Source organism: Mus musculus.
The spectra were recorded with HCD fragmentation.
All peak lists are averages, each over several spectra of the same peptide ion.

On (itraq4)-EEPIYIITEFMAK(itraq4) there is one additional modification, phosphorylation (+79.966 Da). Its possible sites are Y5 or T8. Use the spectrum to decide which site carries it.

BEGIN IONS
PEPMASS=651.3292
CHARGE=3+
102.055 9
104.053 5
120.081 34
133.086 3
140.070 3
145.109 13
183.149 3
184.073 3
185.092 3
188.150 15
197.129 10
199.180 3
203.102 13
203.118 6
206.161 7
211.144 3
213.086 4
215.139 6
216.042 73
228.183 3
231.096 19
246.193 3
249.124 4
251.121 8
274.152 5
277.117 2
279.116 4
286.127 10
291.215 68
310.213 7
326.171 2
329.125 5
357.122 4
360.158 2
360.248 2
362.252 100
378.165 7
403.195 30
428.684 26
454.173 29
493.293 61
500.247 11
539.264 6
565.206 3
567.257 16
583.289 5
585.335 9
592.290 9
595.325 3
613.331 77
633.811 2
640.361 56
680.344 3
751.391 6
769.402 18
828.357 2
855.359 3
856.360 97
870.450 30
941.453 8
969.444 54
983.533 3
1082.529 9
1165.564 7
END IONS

Localization to Y5 is in line with b5 at 856.360, y6 at 870.450 and b6 at 969.444; localization to T8 is not. The modification is assigned to Y5: (itraq4)-EEPIY(ph)IITEFMAK(itraq4).

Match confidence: very strong
Peaks accounted for:
E immonium	102.055
M immonium	104.053
F immonium	120.081
whole tag	145.109
internal PI-CO	183.149
internal IT-H2O	197.129
internal TE-CO	203.102
internal PI	211.144
internal TE-H2O	213.086
internal IT	215.139
Y(ph) immonium	216.042
internal TE	231.096
internal EF-CO	249.124
internal FM-CO	251.121
b1	274.152
internal EF	277.117
internal FM	279.116
y1	291.215
internal IY(ph)-CO	329.125
internal IY(ph)	357.122
internal TEF-H2O	360.158
y2	362.252
internal TEF	378.165
b2	403.195
internal PIY(ph)	454.173
y3	493.293
b3	500.247
internal PIY(ph)I	567.257
internal IY(ph)II	583.289
a4	585.335
b4-H2O	595.325
b4	613.331
y4	640.361
internal PIY(ph)II	680.344
y5-H2O	751.391
y5	769.402
a5	828.357
b5	856.360
y6	870.450
a6	941.453
b6	969.444
y7	983.533
b7	1082.529
b8-H2O	1165.564